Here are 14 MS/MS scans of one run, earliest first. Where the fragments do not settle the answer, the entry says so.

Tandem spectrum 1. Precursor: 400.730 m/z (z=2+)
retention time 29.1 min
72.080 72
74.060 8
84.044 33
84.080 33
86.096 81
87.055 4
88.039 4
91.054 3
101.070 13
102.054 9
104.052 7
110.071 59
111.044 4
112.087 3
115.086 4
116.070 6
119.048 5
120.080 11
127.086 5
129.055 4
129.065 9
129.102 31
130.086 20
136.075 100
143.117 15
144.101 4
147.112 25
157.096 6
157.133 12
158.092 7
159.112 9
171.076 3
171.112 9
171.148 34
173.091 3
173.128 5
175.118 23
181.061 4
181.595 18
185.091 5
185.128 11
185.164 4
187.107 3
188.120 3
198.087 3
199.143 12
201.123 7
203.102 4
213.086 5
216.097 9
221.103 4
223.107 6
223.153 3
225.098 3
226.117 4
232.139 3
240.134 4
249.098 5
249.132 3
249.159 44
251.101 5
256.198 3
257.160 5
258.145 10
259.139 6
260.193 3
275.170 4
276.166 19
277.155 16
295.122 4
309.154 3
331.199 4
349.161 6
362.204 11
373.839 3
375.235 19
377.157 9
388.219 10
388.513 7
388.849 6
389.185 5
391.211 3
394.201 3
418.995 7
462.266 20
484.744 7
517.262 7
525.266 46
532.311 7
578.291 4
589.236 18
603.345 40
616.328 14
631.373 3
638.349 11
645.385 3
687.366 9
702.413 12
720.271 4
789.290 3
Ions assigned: 147.112 = y1, 331.199 = y3, 388.219 = y4, 517.262 = y5, 259.139 = y5++, 616.328 = y6, 687.366 = y7, 185.128 = b2, 129.102 = y1-H2O, 130.086 = y1-NH3, 157.133 = a2, 256.198 = a3, 72.080 = imm. V, 84.044 = imm. E-H2O, 84.080 = imm. K-NH3, 86.096 = imm. L/I, 102.054 = imm. E
ID: IAVEGPSK
Estimated confidence: 0.45
Next best: LAVEGPSK, 0.45; another sequence or form, 0.10
Mass alone cannot separate the I and L versions.

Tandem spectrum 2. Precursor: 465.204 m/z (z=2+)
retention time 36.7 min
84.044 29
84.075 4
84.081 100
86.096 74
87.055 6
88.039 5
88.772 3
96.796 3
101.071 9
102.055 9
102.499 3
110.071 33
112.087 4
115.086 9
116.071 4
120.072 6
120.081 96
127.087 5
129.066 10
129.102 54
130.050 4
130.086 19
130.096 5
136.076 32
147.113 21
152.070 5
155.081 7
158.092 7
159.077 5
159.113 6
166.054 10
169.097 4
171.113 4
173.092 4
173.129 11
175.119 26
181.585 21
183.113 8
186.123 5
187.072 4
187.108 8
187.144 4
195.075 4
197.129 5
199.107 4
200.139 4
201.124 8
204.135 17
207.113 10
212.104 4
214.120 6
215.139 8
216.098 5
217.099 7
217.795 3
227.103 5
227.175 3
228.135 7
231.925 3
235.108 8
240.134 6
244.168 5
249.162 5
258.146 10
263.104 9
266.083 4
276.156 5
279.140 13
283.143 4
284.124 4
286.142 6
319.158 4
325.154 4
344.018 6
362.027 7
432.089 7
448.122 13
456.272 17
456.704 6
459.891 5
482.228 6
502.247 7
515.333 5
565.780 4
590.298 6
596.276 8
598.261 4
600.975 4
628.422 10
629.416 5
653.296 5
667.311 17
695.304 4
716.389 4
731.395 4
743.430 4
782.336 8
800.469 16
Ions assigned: 147.113 = y1, 204.135 = y2, 319.158 = y3, 482.228 = y4, 596.276 = y5, 667.311 = y6, 782.336 = y7, 263.104 = b2, 129.102 = y1-H2O, 130.086 = y1-NH3, 186.123 = y2-H2O, 187.108 = y2-NH3, 325.154 = y6-H2O++, 235.108 = a2, 84.081 = imm. K-NH3, 87.055 = imm. N, 88.039 = imm. D, 120.081 = imm. F, 136.076 = imm. Y
ID: FDANYDGK
Estimated confidence: 0.98
Specificity: one end was not made by the enzyme
Residues the ladder does not order: none

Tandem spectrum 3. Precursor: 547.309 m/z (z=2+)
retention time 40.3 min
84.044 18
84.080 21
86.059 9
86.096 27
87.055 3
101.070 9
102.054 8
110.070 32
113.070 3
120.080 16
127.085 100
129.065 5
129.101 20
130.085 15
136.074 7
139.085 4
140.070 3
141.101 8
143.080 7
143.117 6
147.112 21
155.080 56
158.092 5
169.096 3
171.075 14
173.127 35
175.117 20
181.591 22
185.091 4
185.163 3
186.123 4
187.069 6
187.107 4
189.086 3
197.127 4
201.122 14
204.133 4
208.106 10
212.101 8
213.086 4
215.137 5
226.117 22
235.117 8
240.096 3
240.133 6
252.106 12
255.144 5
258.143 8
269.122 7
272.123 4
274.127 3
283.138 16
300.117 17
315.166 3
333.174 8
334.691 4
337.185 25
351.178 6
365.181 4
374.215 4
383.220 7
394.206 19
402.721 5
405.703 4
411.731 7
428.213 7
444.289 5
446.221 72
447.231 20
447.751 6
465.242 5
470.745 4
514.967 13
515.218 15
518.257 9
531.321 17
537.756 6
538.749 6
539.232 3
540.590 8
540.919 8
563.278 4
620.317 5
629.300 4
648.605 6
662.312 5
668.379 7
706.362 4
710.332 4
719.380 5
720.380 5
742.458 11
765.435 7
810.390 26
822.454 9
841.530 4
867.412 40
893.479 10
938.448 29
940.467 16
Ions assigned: 175.117 = y1, 444.289 = y4, 531.321 = y5, 668.379 = y6, 334.691 = y6++, 765.435 = y7, 383.220 = y7++, 822.454 = y8, 411.731 = y8++, 893.479 = y9, 201.122 = b2, 158.092 = y1-NH3, 374.215 = y7-H2O++, 402.721 = y8-H2O++, 173.127 = a2, 86.096 = imm. L/I, 110.070 = imm. H
ID: SLAGPHSIVGR
Estimated confidence: 0.90
Specificity: one end was not made by the enzyme
Residues the ladder does not order: S1-L2, I8-G10

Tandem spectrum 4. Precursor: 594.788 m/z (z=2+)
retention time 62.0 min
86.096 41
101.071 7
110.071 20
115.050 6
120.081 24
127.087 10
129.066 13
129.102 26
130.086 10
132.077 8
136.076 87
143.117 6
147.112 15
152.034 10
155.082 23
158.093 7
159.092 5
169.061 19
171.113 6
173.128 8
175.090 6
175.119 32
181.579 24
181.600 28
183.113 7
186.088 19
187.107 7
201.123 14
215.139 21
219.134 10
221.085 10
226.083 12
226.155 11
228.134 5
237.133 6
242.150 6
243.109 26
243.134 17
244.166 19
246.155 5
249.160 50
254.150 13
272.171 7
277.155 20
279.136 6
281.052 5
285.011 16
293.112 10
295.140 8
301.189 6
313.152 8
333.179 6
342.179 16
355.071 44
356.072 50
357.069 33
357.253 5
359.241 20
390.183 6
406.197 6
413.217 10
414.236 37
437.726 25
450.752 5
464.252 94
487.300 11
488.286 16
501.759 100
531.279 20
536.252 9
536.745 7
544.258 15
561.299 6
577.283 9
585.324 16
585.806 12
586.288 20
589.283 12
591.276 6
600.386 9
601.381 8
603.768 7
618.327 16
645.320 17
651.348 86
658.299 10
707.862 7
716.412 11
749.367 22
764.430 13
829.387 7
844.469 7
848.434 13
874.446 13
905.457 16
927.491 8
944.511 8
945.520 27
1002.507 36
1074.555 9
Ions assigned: 219.134 = y2, 333.179 = y3, 531.279 = y5, 645.320 = y6, 243.109 = b2, 342.179 = b3, 413.217 = b4, 544.258 = b5, 658.299 = b6, 201.123 = y2-H2O, 829.387 = y8-H2O, 226.083 = b2-NH3, 101.071 = imm. Q
ID: NQVAMNPTNTV
Estimated confidence: 0.90
Specificity: one end was not made by the enzyme
Residues the ladder does not order: N1-Q2, P7-T8, T10-V11

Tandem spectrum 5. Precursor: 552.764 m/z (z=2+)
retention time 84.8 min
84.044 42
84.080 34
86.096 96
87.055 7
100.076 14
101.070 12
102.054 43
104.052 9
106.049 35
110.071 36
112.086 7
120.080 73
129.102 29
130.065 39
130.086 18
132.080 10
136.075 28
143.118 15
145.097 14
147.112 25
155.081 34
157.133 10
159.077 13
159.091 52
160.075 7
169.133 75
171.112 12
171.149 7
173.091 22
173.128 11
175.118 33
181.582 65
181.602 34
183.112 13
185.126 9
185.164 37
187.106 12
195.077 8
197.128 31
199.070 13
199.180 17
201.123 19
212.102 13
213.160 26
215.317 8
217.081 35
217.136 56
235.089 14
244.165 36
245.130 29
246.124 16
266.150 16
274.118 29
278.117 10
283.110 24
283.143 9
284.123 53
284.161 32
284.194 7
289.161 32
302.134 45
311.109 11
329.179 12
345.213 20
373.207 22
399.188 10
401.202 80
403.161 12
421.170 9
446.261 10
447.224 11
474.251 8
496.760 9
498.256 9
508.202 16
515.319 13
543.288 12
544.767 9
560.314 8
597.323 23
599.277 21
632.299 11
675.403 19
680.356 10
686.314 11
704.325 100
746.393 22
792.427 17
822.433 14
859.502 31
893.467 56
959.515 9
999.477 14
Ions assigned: 106.049 = y1, 235.089 = y2, 421.170 = y3, 508.202 = y4, 704.325 = y6, 173.091 = b2, 302.134 = b3, 401.202 = b4, 498.256 = b5, 597.323 = b6, 999.477 = b9, 217.081 = y2-H2O, 403.161 = y3-H2O, 686.314 = y6-H2O, 155.081 = b2-H2O, 284.123 = b3-H2O, 145.097 = a2, 373.207 = a4, 266.150 = internal-PVS-H2O, 284.161 = internal-PVS, 599.277 = internal-PVSWE, 84.044 = imm. E-H2O, 102.054 = imm. E, 159.091 = imm. W
ID: ATEVPVSWES
Estimated confidence: 0.99
Specificity: one end was not made by the enzyme
Residues the ladder does not order: A1-T2

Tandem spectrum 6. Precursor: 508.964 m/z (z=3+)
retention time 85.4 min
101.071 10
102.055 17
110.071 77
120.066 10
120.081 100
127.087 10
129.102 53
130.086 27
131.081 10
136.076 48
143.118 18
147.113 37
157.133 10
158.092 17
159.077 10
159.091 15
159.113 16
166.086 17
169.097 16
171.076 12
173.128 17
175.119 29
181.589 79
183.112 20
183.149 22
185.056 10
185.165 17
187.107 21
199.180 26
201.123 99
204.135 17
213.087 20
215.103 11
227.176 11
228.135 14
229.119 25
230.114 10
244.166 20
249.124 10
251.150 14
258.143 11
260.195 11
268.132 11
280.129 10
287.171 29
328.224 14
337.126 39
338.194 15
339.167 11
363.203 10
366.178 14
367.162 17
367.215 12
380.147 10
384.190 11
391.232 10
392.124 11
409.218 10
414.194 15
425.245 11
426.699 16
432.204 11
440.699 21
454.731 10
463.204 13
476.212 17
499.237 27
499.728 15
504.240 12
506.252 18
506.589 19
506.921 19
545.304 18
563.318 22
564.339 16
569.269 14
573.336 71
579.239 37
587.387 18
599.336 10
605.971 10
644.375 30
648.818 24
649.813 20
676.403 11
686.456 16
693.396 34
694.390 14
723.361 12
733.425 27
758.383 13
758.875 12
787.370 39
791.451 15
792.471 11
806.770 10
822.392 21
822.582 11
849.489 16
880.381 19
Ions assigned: 328.224 = y3, 693.396 = y6, 792.471 = y7, 849.489 = y8, 425.245 = y8++, 391.232 = b3, 563.318 = b5, 676.403 = b6, 733.425 = b7, 367.215 = b7++, 599.336 = b11++, 338.194 = y6-H2O++, 545.304 = b5-H2O, 102.055 = imm. E, 110.071 = imm. H, 136.076 = imm. Y
ID: KYVATLGVEVHPLV
Estimated confidence: 0.85
Next best: another sequence or form, 0.15
Specificity: one end was not made by the enzyme
Residues the ladder does not order: K1-V3, A4-T5, E9-H11, P12-V14

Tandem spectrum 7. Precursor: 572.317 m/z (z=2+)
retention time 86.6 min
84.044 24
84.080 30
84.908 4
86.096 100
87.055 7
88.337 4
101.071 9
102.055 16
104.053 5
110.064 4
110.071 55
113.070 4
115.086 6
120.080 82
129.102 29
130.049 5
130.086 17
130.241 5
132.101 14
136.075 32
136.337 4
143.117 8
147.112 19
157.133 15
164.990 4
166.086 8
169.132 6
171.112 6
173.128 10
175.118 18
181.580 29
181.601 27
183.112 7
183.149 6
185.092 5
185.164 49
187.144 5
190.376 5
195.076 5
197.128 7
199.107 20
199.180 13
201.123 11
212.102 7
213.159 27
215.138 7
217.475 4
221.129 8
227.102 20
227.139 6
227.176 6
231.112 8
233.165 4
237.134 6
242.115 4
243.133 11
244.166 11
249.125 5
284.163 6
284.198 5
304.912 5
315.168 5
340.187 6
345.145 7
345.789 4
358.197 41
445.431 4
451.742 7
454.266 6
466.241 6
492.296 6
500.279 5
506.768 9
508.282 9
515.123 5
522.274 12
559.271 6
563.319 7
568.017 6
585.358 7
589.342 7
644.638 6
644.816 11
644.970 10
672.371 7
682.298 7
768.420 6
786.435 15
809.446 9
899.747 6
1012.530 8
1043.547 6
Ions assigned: 132.101 = y1, 358.197 = y3, 559.271 = y5, 213.159 = b2, 284.198 = b3, 585.358 = b6, 786.435 = b8, 1012.530 = b10, 243.133 = y2-H2O, 340.187 = y3-H2O, 454.266 = b5-H2O, 768.420 = b8-H2O, 185.164 = a2, 315.168 = internal-LSN, 84.044 = imm. E-H2O, 86.096 = imm. L/I, 87.055 = imm. N, 102.055 = imm. E
ID: IVASTLSNPEL
Estimated confidence: 0.98
Specificity: one end was not made by the enzyme
Residues the ladder does not order: I1-V2, S4-L6, S7-N8, P9-E10

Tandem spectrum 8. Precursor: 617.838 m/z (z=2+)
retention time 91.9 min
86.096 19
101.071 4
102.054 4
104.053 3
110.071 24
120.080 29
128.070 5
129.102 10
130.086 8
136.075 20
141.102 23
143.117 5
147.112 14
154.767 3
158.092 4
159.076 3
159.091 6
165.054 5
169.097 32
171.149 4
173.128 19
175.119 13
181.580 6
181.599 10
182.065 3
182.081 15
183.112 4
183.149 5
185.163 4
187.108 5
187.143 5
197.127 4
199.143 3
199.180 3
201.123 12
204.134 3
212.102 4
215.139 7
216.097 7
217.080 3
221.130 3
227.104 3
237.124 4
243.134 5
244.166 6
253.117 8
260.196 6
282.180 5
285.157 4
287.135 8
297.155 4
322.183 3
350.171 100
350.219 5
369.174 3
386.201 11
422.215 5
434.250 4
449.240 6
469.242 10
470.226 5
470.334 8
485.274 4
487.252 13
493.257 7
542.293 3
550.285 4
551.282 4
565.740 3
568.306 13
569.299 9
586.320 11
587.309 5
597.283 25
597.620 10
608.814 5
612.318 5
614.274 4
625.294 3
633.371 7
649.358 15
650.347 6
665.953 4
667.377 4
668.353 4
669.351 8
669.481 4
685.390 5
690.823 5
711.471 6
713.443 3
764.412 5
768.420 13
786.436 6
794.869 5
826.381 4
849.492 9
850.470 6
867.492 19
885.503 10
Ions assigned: 182.081 = y1, 253.117 = y2, 350.171 = y3, 449.240 = y4, 550.285 = y5, 649.358 = y6, 201.123 = b2, 487.252 = b5, 586.320 = b6, 685.390 = b7, 786.436 = b8, 885.503 = b9, 183.112 = b2-H2O, 469.242 = b5-H2O, 470.226 = b5-NH3, 568.306 = b6-H2O, 569.299 = b6-NH3, 667.377 = b7-H2O, 668.353 = b7-NH3, 768.420 = b8-H2O, 867.492 = b9-H2O, 173.128 = a2, 285.157 = internal-NAV, 287.135 = internal-TNA, 386.201 = internal-VTNA, 136.075 = imm. Y
ID: TVTNAVVTVPAY
Estimated confidence: 0.99
Specificity: one end was not made by the enzyme
Residues the ladder does not order: T1-V2, T3-A5

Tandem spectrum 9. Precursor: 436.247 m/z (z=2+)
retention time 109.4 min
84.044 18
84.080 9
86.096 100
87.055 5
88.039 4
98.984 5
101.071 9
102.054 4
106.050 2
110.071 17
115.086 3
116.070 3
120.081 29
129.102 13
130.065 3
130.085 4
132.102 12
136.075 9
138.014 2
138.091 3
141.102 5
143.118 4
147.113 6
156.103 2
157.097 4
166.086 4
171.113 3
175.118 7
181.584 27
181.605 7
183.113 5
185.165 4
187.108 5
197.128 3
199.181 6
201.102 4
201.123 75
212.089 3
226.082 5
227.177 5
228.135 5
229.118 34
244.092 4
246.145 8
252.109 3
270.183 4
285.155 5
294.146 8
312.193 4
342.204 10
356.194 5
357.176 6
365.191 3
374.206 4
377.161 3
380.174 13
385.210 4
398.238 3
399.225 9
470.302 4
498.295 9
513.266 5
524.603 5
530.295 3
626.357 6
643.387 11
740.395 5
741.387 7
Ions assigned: 132.102 = y1, 246.145 = y2, 374.206 = y3, 530.295 = y5, 643.387 = y6, 229.118 = b2, 342.204 = b3, 399.225 = b4, 498.295 = b5, 626.357 = b6, 740.395 = b7, 228.135 = y2-H2O, 356.194 = y3-H2O, 357.176 = y3-NH3, 513.266 = y5-NH3, 88.039 = a1, 201.123 = a2, 470.302 = a5, 129.102 = internal-GV-CO, 143.118 = internal-IG-CO, 157.097 = internal-GV, 171.113 = internal-IG, 199.181 = internal-LI-CO, 227.177 = internal-LI, 270.183 = internal-IGV, 285.155 = internal-GVQ, 398.238 = internal-IGVQ, 84.044 = imm. Q-NH3, 86.096 = imm. L/I, 87.055 = imm. N, 101.071 = imm. Q
ID: DLIGVQNL
Estimated confidence: 0.99
Specificity: one end was not made by the enzyme
Residues the ladder does not order: D1-L2

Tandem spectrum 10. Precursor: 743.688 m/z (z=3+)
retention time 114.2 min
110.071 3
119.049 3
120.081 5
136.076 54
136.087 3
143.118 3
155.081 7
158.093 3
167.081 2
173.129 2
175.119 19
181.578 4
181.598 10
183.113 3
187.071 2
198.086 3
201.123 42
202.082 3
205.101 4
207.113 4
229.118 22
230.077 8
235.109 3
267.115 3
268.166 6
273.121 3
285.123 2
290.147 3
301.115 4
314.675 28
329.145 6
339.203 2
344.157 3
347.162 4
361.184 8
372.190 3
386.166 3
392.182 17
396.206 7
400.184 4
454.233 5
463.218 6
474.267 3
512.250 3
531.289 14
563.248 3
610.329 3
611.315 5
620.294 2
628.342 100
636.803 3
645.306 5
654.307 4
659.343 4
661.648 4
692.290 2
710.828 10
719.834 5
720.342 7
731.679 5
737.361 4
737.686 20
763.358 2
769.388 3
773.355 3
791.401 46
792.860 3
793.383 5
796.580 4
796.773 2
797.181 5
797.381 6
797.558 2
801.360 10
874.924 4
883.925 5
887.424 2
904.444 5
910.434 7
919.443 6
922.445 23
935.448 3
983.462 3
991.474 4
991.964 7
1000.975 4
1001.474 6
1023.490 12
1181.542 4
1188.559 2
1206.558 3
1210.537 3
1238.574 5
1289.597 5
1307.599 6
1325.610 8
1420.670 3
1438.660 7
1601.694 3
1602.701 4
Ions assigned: 175.119 = y1, 290.147 = y2, 361.184 = y3, 474.267 = y4, 531.289 = y5, 628.342 = y6, 314.675 = y6++, 791.401 = y7, 396.206 = y7++, 922.445 = y8, 1023.490 = y9, 512.250 = y9++, 1238.574 = y12, 1325.610 = y13, 769.388 = y15++, 883.925 = y17++, 919.443 = y18++, 1000.975 = y19++, 229.118 = b2, 392.182 = b3, 463.218 = b4, 692.290 = b6, 904.444 = b8, 991.474 = b9, 1206.558 = b12, 1307.599 = b13, 1438.660 = b14, 158.093 = y1-NH3, 273.121 = y2-NH3, 344.157 = y3-NH3, 610.329 = y6-H2O, 611.315 = y6-NH3, 654.307 = y13-H2O++, 874.924 = y17-H2O++, 910.434 = y18-H2O++, 991.964 = y19-H2O++, 773.355 = b7-H2O, 887.424 = b8-NH3, 1188.559 = b12-H2O, 1289.597 = b13-H2O, 201.123 = a2, 737.686 = precursor-H2O+++, 155.081 = internal-PG, 187.071 = internal-AD, 202.082 = internal-SGG, 207.113 = internal-YA-CO, 230.077 = internal-NN[Deamidated], 235.109 = internal-YA, 268.166 = internal-PGI, 301.115 = internal-ANN[Deamidated], 329.145 = internal-NN[Deamidated]V, 339.203 = internal-PGIA, 400.184 = internal-ANN[Deamidated]V, 454.233 = internal-PGIAD, 136.076 = imm. Y, 1001.474 = y19++ isotope
ID: DLYANN[Deamidated]VLSGGTTMYPGIADR
Estimated confidence: 0.65
Next best: DLYAN[Deamidated]NVLSGGTTMYPGIADR, 0.30
The site of the modification is ambiguous.

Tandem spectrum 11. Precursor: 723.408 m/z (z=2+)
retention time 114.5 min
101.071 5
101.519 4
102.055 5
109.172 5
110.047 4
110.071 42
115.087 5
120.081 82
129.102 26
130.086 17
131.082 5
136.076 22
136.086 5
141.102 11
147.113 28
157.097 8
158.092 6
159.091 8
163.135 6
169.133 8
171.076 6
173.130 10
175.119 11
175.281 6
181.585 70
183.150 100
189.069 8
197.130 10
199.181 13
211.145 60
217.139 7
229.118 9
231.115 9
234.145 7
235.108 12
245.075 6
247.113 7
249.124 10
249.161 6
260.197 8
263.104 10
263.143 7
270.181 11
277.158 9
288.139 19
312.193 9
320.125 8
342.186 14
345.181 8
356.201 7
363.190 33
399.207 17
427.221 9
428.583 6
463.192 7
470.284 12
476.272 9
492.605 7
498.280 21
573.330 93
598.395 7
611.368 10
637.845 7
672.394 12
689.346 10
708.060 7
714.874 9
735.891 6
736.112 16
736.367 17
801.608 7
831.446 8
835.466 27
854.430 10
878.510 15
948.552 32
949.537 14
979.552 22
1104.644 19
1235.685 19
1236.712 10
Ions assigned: 147.113 = y1, 363.190 = y3, 476.272 = y4, 573.330 = y5, 672.394 = y6, 835.466 = y7, 948.552 = y8, 1104.644 = y10, 1235.685 = y11, 211.145 = b2, 342.186 = b3, 399.207 = b4, 498.280 = b5, 611.368 = b6, 129.102 = y1-H2O, 130.086 = y1-NH3, 345.181 = y3-H2O, 183.150 = a2, 470.284 = a5, 157.097 = internal-GV, 169.133 = internal-VP-CO, 189.069 = internal-MG, 197.130 = internal-VP, 249.161 = internal-IY-CO, 263.143 = internal-YV, 270.181 = internal-GVI, 277.158 = internal-IY, 288.139 = internal-MGV, 312.193 = internal-PLT, 427.221 = internal-PLTD, 136.076 = imm. Y
ID: PLMGVIYVPLTDK
Estimated confidence: 0.99
Residues the ladder does not order: P1-L2, T11-D12

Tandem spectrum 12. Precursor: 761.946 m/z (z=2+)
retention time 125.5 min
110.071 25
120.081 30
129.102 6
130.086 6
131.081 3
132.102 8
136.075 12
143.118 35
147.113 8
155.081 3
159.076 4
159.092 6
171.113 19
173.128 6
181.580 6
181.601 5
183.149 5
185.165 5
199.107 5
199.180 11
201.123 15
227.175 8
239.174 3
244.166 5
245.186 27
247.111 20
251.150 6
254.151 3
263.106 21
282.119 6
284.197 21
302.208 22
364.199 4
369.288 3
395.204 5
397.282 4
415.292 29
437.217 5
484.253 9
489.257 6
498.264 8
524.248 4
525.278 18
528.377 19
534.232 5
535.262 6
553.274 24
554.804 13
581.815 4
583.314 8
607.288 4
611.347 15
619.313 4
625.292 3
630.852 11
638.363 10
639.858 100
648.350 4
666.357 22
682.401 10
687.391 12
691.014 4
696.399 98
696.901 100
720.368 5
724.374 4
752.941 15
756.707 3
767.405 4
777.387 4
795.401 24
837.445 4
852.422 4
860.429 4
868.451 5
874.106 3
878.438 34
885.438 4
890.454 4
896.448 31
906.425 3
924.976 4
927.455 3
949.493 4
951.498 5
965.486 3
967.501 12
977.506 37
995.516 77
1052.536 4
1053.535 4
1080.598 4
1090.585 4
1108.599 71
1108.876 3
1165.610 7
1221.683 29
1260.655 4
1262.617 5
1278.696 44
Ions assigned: 132.102 = y1, 245.186 = y2, 302.208 = y3, 415.292 = y4, 528.377 = y5, 159.076 = b2, 553.274 = b6, 666.357 = b7, 795.401 = b8, 896.448 = b9, 995.516 = b10, 498.264 = b10++, 1108.599 = b11, 554.804 = b11++, 1221.683 = b12, 611.347 = b12++, 1278.696 = b13, 639.858 = b13++, 696.399 = b14++, 227.175 = y2-H2O, 284.197 = y3-H2O, 397.282 = y4-H2O, 254.151 = b3-H2O, 535.262 = b6-H2O, 648.350 = b7-H2O, 777.387 = b8-H2O, 878.438 = b9-H2O, 977.506 = b10-H2O, 489.257 = b10-H2O++, 1090.585 = b11-H2O, 630.852 = b13-H2O++, 687.391 = b14-H2O++, 131.081 = a2, 244.166 = a3, 525.278 = a6, 638.363 = a7, 767.405 = a8, 868.451 = a9, 752.941 = precursor-H2O++, 143.118 = internal-LG-CO, 171.113 = internal-LG, 173.128 = internal-LS-CO, 201.123 = internal-LS, 251.150 = internal-HL, 282.119 = internal-SGH, 395.204 = internal-LSGH, 437.217 = internal-GHLE, 110.071 = imm. H, 696.901 = b14++ isotope
ID: SALSGHLETVILGLL
Estimated confidence: 0.99
Specificity: one end was not made by the enzyme
Residues the ladder does not order: S1-A2, L3-H6

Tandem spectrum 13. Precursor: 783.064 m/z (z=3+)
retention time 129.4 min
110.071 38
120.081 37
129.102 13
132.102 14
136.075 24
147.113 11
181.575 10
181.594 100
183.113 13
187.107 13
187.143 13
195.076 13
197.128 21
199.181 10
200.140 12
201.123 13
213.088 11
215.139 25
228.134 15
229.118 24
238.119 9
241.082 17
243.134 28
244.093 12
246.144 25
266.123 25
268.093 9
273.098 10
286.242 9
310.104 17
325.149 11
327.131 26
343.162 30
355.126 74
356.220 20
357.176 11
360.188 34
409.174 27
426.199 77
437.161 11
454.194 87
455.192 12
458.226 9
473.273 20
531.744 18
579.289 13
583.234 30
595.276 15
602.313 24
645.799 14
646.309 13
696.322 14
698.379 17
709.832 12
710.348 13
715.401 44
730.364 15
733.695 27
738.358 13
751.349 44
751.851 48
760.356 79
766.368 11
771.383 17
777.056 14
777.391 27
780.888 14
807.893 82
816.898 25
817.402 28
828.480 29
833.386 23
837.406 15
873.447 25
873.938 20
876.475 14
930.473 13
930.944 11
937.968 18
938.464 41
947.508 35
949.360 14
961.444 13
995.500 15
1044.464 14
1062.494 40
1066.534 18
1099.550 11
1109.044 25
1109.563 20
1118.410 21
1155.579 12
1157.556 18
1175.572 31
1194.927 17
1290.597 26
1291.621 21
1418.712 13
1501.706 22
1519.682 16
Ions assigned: 132.102 = y1, 246.144 = y2, 360.188 = y3, 473.273 = y4, 602.313 = y5, 715.401 = y6, 828.480 = y7, 947.508 = y16++, 1109.563 = y19++, 241.082 = b2, 355.126 = b3, 454.194 = b4, 583.234 = b5, 696.322 = b6, 833.386 = b7, 961.444 = b8, 1062.494 = b9, 531.744 = b9++, 1175.572 = b10, 1290.597 = b11, 645.799 = b11++, 709.832 = b12++, 1519.682 = b13, 760.356 = b13++, 816.898 = b14++, 873.447 = b15++, 937.968 = b16++, 228.134 = y2-H2O, 229.118 = y2-NH3, 343.162 = y3-NH3, 698.379 = y6-NH3, 1155.579 = y10-NH3, 437.161 = b4-NH3, 1044.464 = b9-H2O, 1157.556 = b10-H2O, 579.289 = b10-H2O++, 1501.706 = b13-H2O, 751.349 = b13-H2O++, 751.851 = b13-NH3++, 807.893 = b14-H2O++, 1099.550 = b19-H2O++, 213.088 = a2, 327.131 = a3, 426.199 = a4, 777.056 = precursor-H2O+++, 777.391 = precursor-NH3+++, 187.143 = internal-TL-CO, 197.128 = internal-TL-H2O, 215.139 = internal-TL, 243.134 = internal-EI, 244.093 = internal-DQ, 266.123 = internal-HQ, 325.149 = internal-E[Dehydrated]NV, 356.220 = internal-LLE, 357.176 = internal-LDQ, 458.226 = internal-QTLD, 110.071 = imm. H, 817.402 = b14++ isotope, 938.464 = b16++ isotope
ID: EE[Dehydrated]NVEIHQTLDQTLLELNNL
Estimated confidence: 0.40
Next best: E[Dehydrated]ENVEIHQTLDQTLLELNNL, 0.40; EENVE[Dehydrated]IHQTLDQTLLELNNL, 0.05; another sequence or form, 0.15
The site of the modification is ambiguous.

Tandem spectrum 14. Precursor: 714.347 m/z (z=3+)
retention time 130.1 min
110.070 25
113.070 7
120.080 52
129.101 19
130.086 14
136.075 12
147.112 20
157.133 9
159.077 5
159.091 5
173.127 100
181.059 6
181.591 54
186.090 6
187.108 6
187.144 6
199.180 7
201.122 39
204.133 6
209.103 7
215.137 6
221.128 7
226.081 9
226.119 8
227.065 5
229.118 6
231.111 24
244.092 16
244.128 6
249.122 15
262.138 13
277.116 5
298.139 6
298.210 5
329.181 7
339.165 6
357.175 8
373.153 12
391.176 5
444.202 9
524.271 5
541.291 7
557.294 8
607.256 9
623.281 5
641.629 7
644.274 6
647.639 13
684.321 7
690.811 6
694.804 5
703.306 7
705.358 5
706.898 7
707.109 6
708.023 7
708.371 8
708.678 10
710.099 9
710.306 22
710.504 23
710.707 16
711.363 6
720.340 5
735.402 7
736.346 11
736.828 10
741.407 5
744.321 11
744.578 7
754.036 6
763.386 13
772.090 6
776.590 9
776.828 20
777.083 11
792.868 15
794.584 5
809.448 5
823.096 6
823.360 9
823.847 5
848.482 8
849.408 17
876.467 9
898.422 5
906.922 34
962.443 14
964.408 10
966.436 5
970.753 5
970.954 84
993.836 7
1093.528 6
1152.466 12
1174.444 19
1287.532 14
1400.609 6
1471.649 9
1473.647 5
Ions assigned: 147.112 = y1, 262.138 = y2, 391.176 = y3, 607.256 = y5, 720.340 = y6, 1174.444 = y10, 1287.532 = y11, 644.274 = y11++, 1400.609 = y12, 1471.649 = y13, 792.868 = y14++, 849.408 = y15++, 906.922 = y16++, 970.954 = y17++, 647.639 = y17+++, 201.122 = b2, 329.181 = b3, 444.202 = b4, 557.294 = b5, 741.407 = b7, 129.101 = y1-H2O, 130.086 = y1-NH3, 244.128 = y2-H2O, 703.306 = y6-NH3, 898.422 = y16-NH3++, 962.443 = y17-NH3++, 173.127 = a2, 708.678 = precursor-NH3+++, 229.118 = internal-DI, 244.092 = internal-QD, 298.210 = internal-IIA, 357.175 = internal-LQD
ID: SLQDIIAILGMDELSEEDK and a sodium ion in place of a proton (+21.982 Da), position not fixed by the fragments
Estimated confidence: 0.90

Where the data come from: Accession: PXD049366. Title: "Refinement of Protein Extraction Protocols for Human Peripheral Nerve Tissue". Taxon: Homo sapiens. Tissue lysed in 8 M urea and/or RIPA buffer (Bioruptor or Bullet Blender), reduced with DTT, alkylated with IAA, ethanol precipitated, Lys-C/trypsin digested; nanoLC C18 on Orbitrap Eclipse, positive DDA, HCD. Experimental condition: material: sural nerve tissue, fresh frozen; extract: RIPA buffer then 8 M urea, Bullet Blender; dose: 10000 µg tissue. Enzyme used for proteolysis: trypsin. Spectra from Orbitrap Eclipse, fragmentation method HCD.